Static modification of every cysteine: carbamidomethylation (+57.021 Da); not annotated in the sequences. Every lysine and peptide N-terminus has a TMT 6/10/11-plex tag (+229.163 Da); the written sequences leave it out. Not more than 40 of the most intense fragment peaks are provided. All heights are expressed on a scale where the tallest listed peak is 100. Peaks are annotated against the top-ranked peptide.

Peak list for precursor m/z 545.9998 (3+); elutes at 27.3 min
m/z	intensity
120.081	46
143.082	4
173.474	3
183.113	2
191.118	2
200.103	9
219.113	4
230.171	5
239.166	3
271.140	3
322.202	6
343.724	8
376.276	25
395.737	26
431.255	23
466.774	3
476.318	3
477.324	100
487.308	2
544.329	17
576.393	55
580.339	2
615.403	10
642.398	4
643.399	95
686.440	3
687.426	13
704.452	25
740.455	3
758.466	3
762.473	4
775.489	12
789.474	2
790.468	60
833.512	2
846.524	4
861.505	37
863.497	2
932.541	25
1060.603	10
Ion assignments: y1 (376.276), y2 (477.324), y2++ (239.166), y3 (576.393), y4 (704.452), y5 (775.489), y6 (846.524), b3 (487.308), b4 (544.329), b5 (643.399), b6 (790.468), b7 (861.505), b8 (932.541), b9 (1060.603), y4-H2O (686.440), y4-NH3 (687.426), y4-H2O++ (343.724), y5-NH3 (758.466), a5 (615.403), a6 (762.473), a7 (833.512), AA internal (143.082), FA-CO internal (191.118), AQ internal (200.103), FA internal (219.113), AAQ internal (271.140), Imm-F (120.081), whole tag (230.171)
Possible identities:
1. SLGGVFAAQVTK (prob. 99%)
Modifications: only the fixed ones | Elemental formula: C69[13C]8H128N16[15N]2O20 | Calculated monoisotopic mass: 1634.9761 Da | Mass error: +0.9 ppm | Cleavages seen: 9 of 11 | Protein: Choline transporter-like protein (CHLRE_01g021500v5, A0A2K3E635) | Species: Chlamydomonas reinhardtii | Observed mass: 1634.978 Da | Order not shown by the fragments: S1-G3

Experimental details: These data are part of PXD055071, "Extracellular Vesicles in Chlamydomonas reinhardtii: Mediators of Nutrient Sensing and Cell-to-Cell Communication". Organism of origin: Chlamydomonas reinhardtii. Sample details: material: extracellular vesicles from culture medium. The protease here was trypsin. Acquired on Orbitrap Fusion with HCD.